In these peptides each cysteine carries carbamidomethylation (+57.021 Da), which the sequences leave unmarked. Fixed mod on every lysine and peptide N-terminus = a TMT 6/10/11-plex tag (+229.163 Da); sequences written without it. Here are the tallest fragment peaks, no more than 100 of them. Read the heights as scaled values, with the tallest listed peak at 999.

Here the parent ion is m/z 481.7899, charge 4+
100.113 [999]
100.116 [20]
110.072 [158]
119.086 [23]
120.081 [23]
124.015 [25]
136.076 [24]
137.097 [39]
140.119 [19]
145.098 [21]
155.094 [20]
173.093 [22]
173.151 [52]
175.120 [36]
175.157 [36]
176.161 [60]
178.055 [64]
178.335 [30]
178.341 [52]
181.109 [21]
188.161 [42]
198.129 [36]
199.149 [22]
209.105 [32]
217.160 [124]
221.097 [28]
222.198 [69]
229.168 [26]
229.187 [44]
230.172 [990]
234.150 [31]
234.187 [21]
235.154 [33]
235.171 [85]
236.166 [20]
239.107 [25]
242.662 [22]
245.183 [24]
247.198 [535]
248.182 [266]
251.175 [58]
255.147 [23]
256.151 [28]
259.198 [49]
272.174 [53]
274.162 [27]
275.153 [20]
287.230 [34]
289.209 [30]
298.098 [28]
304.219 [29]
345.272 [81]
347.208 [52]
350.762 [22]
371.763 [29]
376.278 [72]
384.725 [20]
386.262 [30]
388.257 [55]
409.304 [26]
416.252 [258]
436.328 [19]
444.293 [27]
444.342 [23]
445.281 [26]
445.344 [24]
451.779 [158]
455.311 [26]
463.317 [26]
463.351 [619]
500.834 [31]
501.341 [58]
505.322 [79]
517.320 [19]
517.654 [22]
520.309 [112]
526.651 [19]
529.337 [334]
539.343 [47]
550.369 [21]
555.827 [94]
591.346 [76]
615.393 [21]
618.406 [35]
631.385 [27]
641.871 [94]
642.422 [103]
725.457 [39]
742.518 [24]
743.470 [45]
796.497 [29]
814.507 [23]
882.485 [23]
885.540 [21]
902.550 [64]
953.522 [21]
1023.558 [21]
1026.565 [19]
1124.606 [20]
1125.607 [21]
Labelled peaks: 175.120 = y1, 272.174 = y2, 742.518 = y4, 371.763 = y4++, 902.550 = y5, 451.779 = y5++, 520.309 = y6++, 347.208 = y6+++, 555.827 = y7++, 591.346 = y8++, 641.871 = y9++, 416.252 = b1, 529.337 = b2, 642.422 = b3, 743.470 = b4, 814.507 = b5, 885.540 = b6, 255.147 = y2-NH3, 725.457 = b4-H2O, 796.497 = b5-H2O, 388.257 = a1, 501.341 = a2, 631.385 = int CLK, 110.072 = imm. H, 230.172 = intact tag
Assignment: WLLTAAHCLKPR
Assignment confidence: 99%
Elemental formula: C83[13C]8H148N22[15N]2O19S | Theoretical neutral mass: 1923.1282 Da | Share of listed intensity explained: 38% | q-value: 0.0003 | From protein: Kallikrein-11 (KLK11, Q9UBX7) | Protein's organism: Homo sapiens

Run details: The study's record names Homo sapiens and Rattus norvegicus. Enzyme: trypsin. Mass spectrometer Orbitrap Fusion Lumos, fragmentation HCD.